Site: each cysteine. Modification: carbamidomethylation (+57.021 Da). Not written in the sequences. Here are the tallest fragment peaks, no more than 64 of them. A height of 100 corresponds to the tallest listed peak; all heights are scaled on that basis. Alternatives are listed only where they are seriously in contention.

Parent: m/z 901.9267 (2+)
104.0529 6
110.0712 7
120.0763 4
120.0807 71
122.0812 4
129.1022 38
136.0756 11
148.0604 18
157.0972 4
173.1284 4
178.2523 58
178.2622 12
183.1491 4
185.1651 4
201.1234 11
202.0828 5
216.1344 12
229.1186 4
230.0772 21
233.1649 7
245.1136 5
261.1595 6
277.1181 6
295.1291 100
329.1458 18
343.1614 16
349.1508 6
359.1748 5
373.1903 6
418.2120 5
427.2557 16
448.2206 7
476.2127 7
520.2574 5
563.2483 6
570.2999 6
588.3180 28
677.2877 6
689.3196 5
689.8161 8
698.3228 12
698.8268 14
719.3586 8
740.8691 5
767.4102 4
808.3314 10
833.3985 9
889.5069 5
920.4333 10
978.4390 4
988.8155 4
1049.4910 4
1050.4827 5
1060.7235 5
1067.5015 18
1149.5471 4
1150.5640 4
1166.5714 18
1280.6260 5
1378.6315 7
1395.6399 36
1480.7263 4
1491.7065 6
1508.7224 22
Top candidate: SKAMGIMNSFVNDIFE
Match confidence: 98%
Could also be: none found
Mods: none | Elemental formula: C79H123N19O25S2 | Precursor mass error: +0.5 ppm | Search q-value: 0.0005 | Termini: one end was not made by the enzyme | Order taken from the database: S1-K2, A3-M4, G5-I6, N12-D13
Assigned peaks: {"104.0529": "imm(M)", "120.0807": "imm(F)", "148.0604": "y1", "201.1234": "int. DI-CO", "202.0828": "int. NS", "216.1344": "b2", "229.1186": "int. DI", "230.0772": "int. ND", "233.1649": "int. IF-CO", "261.1595": "int. IF", "277.1181": "y2-H2O", "295.1291": "y2", "329.1458": "int. VND", "343.1614": "int. NDI", "349.1508": "int. NSF", "359.1748": "int. IMN", "373.1903": "int. AMGI", "418.2120": "b4", "448.2206": "int. NSFV", "476.2127": "int. FVND", "588.3180": "b6", "689.3196": "b13-H2O^2+", "689.8161": "b13-NH3^2+", "698.3228": "b13^2+", "698.8268": "b13^2+ 13C", "719.3586": "b7", "833.3985": "b8", "920.4333": "b9", "1049.4910": "b10-H2O", "1050.4827": "b10-NH3", "1067.5015": "b10", "1149.5471": "b11-NH3", "1166.5714": "b11", "1395.6399": "b13", "1480.7263": "a14", "1491.7065": "b14-NH3", "1508.7224": "b14"}

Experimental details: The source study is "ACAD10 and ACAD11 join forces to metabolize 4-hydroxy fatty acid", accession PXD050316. Sampled organism(s): Homo sapiens. The sample: material: cell lysate affinity pull-down; extract: anti-HA pull-down. Protein cleavage by Glu-C. For these measurements the instrument was Orbitrap Fusion Lumos and fragmentation was done by HCD.